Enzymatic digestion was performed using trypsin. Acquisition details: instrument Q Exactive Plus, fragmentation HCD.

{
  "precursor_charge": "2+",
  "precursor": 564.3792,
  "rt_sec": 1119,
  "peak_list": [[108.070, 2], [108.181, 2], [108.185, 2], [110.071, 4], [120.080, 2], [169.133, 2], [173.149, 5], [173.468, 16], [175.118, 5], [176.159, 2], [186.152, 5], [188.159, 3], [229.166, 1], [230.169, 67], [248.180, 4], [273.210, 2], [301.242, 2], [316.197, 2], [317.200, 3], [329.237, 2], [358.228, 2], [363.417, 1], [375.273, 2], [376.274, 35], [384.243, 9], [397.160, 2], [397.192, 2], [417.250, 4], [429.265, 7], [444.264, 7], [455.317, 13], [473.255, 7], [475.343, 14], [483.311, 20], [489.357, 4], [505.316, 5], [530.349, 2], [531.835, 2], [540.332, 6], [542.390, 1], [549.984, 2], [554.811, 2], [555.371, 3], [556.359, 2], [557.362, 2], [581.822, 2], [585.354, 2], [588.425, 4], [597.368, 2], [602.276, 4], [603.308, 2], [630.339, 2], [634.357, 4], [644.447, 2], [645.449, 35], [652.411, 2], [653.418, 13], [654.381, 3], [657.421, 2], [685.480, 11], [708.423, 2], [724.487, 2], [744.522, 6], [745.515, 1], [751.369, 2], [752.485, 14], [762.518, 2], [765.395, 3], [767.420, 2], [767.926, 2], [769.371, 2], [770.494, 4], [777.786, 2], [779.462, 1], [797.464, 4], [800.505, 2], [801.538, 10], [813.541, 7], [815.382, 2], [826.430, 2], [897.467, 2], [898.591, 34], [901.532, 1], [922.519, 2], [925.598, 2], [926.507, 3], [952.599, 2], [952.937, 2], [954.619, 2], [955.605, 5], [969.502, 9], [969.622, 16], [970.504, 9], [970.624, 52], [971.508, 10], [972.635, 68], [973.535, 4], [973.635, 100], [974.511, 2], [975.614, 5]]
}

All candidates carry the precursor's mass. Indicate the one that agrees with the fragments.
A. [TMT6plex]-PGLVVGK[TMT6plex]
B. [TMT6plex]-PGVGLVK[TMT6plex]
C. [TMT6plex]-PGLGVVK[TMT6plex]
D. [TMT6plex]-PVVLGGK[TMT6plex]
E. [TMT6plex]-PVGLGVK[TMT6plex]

Candidate B. Tally of matched b and y ions: 5 for A, 11 for B, 7 for C, 3 for D and 7 for E.

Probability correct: 99%
Fragment assignments:
230.169  whole tag
376.274  y1
384.243  b2
455.317  a3
475.343  y2
483.311  b3
540.332  b4
555.371  precursor-H2O 2+
588.425  y3
645.449  y4
653.418  b5
724.487  a6
744.522  y5
752.485  b6
801.538  y6